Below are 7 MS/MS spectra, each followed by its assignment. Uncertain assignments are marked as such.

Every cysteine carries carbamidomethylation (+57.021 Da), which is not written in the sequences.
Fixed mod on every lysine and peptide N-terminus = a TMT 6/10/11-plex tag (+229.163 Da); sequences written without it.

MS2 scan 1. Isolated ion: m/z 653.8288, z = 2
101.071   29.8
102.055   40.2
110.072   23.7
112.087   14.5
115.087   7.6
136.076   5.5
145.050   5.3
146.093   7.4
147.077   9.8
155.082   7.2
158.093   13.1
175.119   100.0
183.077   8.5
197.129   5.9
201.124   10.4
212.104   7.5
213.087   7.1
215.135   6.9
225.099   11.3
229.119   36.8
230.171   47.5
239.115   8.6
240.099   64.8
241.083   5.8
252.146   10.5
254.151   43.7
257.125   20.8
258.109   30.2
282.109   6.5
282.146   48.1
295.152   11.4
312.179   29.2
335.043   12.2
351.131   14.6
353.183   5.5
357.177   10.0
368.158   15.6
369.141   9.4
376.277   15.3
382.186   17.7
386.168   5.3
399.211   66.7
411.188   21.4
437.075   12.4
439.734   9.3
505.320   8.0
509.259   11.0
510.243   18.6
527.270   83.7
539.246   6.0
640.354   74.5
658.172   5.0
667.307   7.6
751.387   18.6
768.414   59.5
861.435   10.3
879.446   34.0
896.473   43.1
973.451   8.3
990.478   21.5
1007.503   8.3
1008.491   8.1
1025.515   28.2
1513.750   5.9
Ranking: not identified
Neutral mass: 1305.643 Da

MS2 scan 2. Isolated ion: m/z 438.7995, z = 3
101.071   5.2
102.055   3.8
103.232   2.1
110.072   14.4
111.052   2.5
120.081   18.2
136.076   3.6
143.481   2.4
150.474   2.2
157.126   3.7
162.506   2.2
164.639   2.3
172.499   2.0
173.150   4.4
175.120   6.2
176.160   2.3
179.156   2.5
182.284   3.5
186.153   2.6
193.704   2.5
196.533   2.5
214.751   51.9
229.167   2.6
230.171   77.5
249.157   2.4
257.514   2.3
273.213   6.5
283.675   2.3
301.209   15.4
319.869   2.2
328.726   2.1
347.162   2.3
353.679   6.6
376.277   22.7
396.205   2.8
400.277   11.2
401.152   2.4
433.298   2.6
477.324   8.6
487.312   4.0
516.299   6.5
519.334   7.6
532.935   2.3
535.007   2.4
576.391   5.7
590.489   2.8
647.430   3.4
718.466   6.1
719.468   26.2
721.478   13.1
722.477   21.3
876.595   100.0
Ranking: unidentified
Neutral mass: 1313.377 Da

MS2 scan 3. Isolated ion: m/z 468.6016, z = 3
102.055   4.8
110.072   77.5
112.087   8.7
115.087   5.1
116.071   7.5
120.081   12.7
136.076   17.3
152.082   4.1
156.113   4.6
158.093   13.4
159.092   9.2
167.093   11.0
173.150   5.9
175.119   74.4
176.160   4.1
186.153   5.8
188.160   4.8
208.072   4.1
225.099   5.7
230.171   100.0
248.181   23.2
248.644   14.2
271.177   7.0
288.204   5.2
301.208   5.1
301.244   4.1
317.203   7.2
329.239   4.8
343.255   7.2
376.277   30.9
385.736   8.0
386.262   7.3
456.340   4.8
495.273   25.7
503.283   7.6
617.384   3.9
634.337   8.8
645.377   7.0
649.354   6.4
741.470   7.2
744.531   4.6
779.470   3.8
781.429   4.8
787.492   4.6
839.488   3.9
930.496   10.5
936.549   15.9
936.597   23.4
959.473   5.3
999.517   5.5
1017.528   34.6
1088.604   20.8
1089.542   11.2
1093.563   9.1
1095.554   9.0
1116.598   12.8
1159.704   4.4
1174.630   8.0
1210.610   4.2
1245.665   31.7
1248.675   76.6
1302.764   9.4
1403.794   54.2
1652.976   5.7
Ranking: no peptide assigned
Neutral mass: 1402.783 Da

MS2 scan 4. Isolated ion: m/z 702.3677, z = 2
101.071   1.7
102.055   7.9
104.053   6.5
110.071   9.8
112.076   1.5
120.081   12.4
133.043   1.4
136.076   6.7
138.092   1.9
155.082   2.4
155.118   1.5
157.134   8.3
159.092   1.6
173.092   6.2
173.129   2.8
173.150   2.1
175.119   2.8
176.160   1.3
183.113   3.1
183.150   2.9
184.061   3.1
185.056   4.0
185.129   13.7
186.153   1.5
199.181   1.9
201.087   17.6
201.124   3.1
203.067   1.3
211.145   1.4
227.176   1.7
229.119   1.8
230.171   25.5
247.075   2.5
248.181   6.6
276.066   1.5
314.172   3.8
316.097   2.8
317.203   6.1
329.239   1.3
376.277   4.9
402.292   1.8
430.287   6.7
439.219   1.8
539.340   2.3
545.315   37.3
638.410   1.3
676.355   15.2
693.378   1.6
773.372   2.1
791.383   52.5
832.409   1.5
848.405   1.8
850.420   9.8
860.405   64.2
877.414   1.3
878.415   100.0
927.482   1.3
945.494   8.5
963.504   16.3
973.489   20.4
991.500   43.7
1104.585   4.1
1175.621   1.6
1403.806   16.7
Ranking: unidentified
Neutral mass: 1402.721 Da

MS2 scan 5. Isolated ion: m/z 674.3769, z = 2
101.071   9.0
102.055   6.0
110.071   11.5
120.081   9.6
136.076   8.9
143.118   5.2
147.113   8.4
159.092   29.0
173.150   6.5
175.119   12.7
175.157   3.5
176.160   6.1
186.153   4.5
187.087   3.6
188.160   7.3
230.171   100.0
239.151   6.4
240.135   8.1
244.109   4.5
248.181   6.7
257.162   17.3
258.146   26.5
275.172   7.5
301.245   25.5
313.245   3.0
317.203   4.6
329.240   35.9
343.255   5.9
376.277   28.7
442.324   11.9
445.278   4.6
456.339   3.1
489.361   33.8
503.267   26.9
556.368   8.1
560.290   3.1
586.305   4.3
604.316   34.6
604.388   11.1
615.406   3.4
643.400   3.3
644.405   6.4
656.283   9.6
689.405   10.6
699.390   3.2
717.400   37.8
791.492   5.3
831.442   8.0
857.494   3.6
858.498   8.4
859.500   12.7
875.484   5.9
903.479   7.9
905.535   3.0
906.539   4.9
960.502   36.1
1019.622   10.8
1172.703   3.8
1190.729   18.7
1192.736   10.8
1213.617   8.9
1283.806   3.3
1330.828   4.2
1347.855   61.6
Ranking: no peptide assigned
Neutral mass: 1346.739 Da

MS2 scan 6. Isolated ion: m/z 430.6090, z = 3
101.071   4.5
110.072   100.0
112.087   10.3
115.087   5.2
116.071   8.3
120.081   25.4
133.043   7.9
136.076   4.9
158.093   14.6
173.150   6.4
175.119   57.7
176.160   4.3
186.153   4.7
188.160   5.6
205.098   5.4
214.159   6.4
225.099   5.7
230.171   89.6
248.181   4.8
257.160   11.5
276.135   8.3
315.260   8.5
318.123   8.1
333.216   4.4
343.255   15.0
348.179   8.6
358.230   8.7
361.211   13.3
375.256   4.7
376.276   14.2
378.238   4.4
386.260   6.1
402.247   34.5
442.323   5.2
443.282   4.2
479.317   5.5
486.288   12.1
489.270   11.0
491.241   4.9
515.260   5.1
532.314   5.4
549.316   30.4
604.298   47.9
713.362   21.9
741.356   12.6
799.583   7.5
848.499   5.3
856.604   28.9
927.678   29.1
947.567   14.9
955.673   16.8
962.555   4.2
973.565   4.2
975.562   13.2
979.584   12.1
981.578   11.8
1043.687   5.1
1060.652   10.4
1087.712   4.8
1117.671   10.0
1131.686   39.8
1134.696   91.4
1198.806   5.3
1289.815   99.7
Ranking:
* IVKGVCR: 95%
Molecular formula: C51[13C]8H106N14[15N]2O13S
Explained intensity: 38%
Neutral mass: 1288.805 Da
Explained peaks: imm(R-NH3) at 112.087, imm(C(cam)) at 133.043, y1-NH3 at 158.093, y1 at 175.119, tag ion at 230.171, a1 at 315.260, y2-NH3 at 318.123, b1 at 343.255, b2 at 442.323, y4 at 491.241, b3 at 799.583, y5 at 848.499, b4 at 856.604, a5 at 927.678, y6 at 947.567, b5 at 955.673, parent at 1289.815

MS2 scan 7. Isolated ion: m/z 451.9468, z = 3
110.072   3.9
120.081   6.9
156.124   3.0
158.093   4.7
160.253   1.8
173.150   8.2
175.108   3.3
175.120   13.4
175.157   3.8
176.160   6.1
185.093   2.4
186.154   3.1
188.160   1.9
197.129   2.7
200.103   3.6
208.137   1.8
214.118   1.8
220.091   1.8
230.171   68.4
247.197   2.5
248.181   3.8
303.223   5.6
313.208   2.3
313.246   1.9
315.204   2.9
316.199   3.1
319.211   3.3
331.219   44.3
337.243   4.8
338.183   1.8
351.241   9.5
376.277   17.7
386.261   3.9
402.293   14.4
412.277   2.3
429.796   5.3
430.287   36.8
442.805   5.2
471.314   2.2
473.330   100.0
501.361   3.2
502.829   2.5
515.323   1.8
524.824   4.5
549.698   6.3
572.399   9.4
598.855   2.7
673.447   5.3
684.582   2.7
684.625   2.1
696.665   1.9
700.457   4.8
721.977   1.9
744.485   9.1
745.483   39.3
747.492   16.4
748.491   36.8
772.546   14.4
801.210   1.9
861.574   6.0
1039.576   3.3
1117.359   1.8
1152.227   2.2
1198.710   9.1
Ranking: not identified
Neutral mass: 1352.819 Da

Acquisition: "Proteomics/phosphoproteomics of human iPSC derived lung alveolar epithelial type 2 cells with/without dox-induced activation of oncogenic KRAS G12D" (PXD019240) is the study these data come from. This sample is of Homo sapiens origin. Proteolysis: trypsin. The peptides were measured on Q Exactive HF-X. Note that fragments of known charge are reported as if singly charged.